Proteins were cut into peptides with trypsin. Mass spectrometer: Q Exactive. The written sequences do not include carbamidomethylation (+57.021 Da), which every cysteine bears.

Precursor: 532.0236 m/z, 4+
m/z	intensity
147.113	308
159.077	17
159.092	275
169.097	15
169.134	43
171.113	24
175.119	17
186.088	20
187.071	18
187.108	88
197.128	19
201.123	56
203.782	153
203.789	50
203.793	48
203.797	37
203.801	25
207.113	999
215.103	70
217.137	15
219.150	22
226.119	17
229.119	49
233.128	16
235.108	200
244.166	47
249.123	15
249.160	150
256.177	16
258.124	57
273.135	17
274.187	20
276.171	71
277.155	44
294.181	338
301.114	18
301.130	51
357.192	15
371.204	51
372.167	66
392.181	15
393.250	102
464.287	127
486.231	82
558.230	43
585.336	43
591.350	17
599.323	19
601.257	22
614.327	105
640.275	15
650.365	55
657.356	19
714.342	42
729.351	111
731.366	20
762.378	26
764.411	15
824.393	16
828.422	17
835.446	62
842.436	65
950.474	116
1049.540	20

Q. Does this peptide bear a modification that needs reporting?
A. No.

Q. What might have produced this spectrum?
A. AYLDVRDDKVDANWAVFK
Confidence: 99%

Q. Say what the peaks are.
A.
ion	m/z
y1	147.113
internal-DA-CO	159.077
imm(W)	159.092
internal-AV	171.113
internal-AN	186.088
internal-DA	187.071
internal-DV-CO	187.108
y3 2+	197.128
internal-LD-CO	201.123
a2	207.113
internal-DV	215.103
internal-LD	229.119
b2	235.108
internal-VR	256.177
internal-WA	258.124
internal-NW-CO	273.135
y2-H2O	276.171
y2-NH3	277.155
y2	294.181
internal-DAN	301.114
internal-NW	301.130
internal-WAV	357.192
internal-DVR	371.204
internal-ANW	372.167
internal-YLD	392.181
y3	393.250
y4	464.287
internal-DVRD	486.231
y5	650.365
b13-H2O 2+	729.351
y6	764.411
y7	835.446
y8	950.474
y9	1049.540

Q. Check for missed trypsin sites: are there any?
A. The chain stayed uncut after R6 and K9, which makes 2.

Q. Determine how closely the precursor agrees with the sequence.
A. The m/z calculates to 532.0233, so the error is +0.6 ppm.

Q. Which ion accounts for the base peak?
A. The ion a2 gives the peak at m/z 207.113; it corresponds to the first 2 residues (AY), charge 1+, minus CO.

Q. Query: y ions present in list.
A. y1, y2, y3, y4, y5, y6, y7, y8 and y9.